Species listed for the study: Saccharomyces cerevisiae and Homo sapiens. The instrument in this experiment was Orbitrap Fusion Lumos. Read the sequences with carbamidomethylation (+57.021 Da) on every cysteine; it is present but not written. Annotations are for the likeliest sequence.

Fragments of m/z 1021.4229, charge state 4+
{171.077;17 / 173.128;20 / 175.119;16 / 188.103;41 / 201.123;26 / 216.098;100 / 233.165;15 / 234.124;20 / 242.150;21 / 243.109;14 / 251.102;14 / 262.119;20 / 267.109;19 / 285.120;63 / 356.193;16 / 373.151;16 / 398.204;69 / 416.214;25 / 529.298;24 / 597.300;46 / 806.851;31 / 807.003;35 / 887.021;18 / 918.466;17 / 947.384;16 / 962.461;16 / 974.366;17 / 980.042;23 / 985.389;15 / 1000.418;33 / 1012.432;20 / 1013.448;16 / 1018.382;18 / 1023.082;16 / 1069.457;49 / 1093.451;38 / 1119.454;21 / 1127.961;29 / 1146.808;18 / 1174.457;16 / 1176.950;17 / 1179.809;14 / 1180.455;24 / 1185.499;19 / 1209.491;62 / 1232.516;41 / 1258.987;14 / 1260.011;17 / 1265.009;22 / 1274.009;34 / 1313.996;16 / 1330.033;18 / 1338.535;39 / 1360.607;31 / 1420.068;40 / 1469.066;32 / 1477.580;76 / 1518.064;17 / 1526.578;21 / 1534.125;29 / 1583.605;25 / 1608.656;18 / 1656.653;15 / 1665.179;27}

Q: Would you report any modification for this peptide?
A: Yes, record phosphorylation on S15.

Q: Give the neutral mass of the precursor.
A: Using (m/z − 1.00728) × 4, the mass is 4081.662 Da.

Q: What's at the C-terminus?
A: Arginine, i.e. R.

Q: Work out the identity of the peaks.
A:
175.12 → y(1)
597.30 → y(5)
1012.43 → y(9)
1069.46 → y(10)
1232.52 → y(11)
1360.61 → y(12)
806.85 → y(14)++
1000.42 → y(17)++
1093.45 → y(19)++
1176.95 → y(20)++
1469.07 → y(24)++
1526.58 → y(25)++
1656.65 → y(27)++
216.10 → b(2)
416.21 → b(4)
529.30 → b(5)
918.47 → b(8)
1127.96 → y(20)-H3PO4++
1209.49 → y(21)-H3PO4++
1274.01 → y(22)-H3PO4++
1314.00 → y(22)-H2O++
1338.54 → y(23)-H3PO4++
1420.07 → y(24)-H3PO4++
1477.58 → y(25)-H3PO4++
1518.06 → y(25)-NH3++
1534.13 → y(26)-H3PO4++
285.12 → b(3)-H2O
398.20 → b(4)-H2O
188.10 → a(2)
173.13 → internal-SL-CO
201.12 → internal-SL
234.12 → internal-NF-CO
242.15 → internal-LQ
243.11 → internal-QN
262.12 → internal-NF
267.11 → internal-EH
356.19 → internal-LQN
1013.45 → y(9) M+1

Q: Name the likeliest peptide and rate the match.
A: NTSLLQNFIDYEEYS[Phospho]GEEEEHDKYGGNEDTSSFR [99%]

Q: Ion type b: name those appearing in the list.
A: b2, b4, b5 and b8.